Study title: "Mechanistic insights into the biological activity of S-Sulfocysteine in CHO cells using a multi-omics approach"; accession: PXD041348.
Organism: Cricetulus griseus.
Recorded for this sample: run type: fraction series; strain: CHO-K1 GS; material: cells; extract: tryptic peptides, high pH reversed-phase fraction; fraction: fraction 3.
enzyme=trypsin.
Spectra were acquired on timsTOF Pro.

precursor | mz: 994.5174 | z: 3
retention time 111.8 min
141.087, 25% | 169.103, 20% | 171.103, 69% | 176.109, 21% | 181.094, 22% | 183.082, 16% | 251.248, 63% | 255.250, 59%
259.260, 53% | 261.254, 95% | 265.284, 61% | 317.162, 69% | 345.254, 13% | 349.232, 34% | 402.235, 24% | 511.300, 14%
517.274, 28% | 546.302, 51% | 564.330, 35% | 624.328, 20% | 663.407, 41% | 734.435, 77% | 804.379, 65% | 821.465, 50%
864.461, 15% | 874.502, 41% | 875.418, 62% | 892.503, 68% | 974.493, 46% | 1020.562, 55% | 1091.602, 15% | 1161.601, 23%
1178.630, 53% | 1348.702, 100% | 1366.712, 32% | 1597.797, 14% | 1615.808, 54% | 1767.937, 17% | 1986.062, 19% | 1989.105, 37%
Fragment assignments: 517.274 y5, 804.379 y8, 875.418 y9, 974.493 y10, 1615.808 y17, 564.330 b3, 663.407 b4, 734.435 b5, 821.465 b6, 892.503 b7, 1020.562 b8, 1091.602 b9, 1178.630 b10, 1366.712 b12, 1597.797 y17-18, 874.502 b7-18, 1161.601 b10-17, 1348.702 b12-18
Best candidate: (+304.21)-GTTVASAQASSTPTSVASVVASAESPASR, 90%
PTMs: a TMTpro tag on the N-terminus; Formula: C117[13C]7H210N34[15N]2O48; Residues whose order the peaks leave open: G1-T3, S11-T12, P13-V19, S22-E24, S25-R29